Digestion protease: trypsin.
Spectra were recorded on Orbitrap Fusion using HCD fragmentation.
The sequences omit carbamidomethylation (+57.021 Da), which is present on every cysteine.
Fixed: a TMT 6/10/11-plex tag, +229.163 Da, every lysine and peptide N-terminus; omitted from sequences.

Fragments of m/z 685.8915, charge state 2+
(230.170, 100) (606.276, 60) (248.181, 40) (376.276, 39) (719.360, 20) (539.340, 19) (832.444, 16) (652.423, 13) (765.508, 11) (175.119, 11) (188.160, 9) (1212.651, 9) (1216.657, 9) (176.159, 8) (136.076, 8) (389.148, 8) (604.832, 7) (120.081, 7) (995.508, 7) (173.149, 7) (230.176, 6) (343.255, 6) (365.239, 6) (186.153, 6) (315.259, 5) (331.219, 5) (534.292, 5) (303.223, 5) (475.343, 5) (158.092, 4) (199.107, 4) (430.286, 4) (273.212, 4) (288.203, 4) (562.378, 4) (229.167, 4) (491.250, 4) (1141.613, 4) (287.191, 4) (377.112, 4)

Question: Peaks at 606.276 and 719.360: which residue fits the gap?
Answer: A residue mass of 113.084, that of leucine or isoleucine (L/I), matches the observed gap of 113.084.

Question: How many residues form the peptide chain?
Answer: 7 residues.

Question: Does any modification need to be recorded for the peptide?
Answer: No, nothing to report.

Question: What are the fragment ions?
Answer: 376.276 = y1 +K, 539.340 = y2 +Y, 652.423 = y3 +L, 765.508 = y4 +I, 331.219 = b1 +T, 491.250 = b2 +C, 606.276 = b3 +D, 719.360 = b4 +I, 832.444 = b5 +L, 995.508 = b6 +Y, 303.223 = a1, 389.148 = int. CDI, 136.076 = imm. Y, 230.170 = tag ion

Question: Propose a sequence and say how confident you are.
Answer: TCDILYK
Estimated confidence: secure, 99%
Other candidates: none in contention

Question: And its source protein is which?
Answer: Sphingosine 1-phosphate receptor 1 (S1pr1, P48303), residues 287 to 293.

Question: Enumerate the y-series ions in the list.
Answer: y1, y2, y3 and y4.

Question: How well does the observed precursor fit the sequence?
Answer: Since the calculated m/z is 685.8913, the error works out to +0.2 ppm.

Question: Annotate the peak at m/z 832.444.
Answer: The ion b5 gives the peak at m/z 832.444; it corresponds to the first 5 residues (TCDIL), charge 1+.